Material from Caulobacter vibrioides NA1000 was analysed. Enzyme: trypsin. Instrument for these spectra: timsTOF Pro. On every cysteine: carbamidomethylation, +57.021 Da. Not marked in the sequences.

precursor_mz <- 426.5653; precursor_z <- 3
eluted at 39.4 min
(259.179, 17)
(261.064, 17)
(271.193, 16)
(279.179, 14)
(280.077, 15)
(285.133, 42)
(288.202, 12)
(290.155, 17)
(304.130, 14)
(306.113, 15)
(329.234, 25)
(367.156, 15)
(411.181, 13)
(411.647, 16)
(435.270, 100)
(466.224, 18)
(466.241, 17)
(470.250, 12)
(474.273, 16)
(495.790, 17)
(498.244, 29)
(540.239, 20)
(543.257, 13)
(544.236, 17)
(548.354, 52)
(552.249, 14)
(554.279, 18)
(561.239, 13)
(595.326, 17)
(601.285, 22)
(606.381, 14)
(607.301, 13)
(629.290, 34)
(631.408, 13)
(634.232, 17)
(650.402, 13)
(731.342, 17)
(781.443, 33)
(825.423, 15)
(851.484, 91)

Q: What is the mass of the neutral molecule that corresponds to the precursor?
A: 1276.674 Da, calculated as (m/z − 1.00728) × 3.

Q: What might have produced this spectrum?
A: AAFHAMTLFLR
Chance of being right: 0.99

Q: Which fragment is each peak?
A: {"y2": 288.202, "internal-AMT": 304.130, "y3": 435.270, "a5": 470.250, "b5": 498.244, "y4": 548.354, "b6": 629.290, "y7": 851.484}